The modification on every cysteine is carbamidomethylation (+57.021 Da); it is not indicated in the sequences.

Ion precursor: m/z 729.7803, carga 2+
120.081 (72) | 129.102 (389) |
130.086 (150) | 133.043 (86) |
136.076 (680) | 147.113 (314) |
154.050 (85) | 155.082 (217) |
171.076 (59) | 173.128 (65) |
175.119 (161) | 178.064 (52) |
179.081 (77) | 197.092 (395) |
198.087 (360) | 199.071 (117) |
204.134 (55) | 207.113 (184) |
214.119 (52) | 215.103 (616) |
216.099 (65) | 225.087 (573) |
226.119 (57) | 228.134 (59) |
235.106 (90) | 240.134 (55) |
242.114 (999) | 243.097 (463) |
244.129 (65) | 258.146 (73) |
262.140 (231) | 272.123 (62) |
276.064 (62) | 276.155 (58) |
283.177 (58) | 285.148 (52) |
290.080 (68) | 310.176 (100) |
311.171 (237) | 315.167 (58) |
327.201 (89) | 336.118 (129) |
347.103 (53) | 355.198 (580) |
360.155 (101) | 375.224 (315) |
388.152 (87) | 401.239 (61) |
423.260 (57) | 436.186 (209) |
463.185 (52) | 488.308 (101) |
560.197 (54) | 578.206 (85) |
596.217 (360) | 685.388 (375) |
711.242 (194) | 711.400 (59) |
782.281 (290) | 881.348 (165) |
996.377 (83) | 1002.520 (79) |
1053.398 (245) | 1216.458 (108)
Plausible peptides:
  [+26.0157]-DTYGDVADCCEK (0.85)
PTMs: an acetaldehyde adduct on the N-terminus | Matched intensity: 49% | Bonds covered: 10 of 11 | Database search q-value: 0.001 | Order taken from the database: D1-T2
Fragment ions: y1-H2O 129.10; y1-NH3 130.09; imm C(cam) 133.04; imm Y 136.08; y1 147.11; a2 215.10; b2-H2O 225.09; b2 243.10; y2-H2O 258.15; int(GDV) 272.12; int(DC) 276.06; y2 276.16; int(CE) 290.08; int(YGD) 336.12; int(ADC) 347.10; b3-H2O 388.15; y3 436.19; b4 463.19; b5-H2O 560.20; b5 578.21; y4 596.22; y5 711.24; y6 782.28; y7 881.35; y8 996.38; y9 1053.40; y10 1216.46

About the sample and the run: The peptides come from proteins digested with trypsin. MS/MS acquired on Q Exactive.